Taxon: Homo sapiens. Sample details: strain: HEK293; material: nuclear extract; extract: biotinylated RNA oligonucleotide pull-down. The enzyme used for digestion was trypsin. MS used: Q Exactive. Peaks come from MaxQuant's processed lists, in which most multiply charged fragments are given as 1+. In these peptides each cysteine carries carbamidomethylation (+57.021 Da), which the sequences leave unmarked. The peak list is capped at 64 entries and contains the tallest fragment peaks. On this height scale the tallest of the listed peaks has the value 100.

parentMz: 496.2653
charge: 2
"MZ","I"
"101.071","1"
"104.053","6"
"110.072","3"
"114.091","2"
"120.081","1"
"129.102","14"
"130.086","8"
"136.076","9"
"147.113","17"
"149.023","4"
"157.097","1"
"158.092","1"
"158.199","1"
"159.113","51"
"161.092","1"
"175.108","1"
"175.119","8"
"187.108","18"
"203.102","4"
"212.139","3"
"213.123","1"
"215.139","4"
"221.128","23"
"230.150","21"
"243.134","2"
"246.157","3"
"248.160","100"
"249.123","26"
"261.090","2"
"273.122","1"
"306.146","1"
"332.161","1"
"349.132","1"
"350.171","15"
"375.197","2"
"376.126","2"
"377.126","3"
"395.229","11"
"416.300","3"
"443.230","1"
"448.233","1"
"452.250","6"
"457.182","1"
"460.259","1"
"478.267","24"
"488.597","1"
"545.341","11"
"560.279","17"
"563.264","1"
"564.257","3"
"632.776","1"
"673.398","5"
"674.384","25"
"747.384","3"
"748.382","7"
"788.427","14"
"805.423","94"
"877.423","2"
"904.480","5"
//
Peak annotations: 805.423 = y6, 159.113 = a2, 674.384 = y5, 187.108 = b2, 545.341 = y4, 175.119 = y1, 104.053 = M immonium, 416.300 = y3, 158.092 = y1-17
Rank 1: SVMEELKR
Confidence: 99%
Calculated monoisotopic mass: 990.5168 Da
Intensity explained: 36%
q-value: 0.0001
Neutral mass: 990.516 Da
Residues the ladder does not order: S1-V2, L6-K7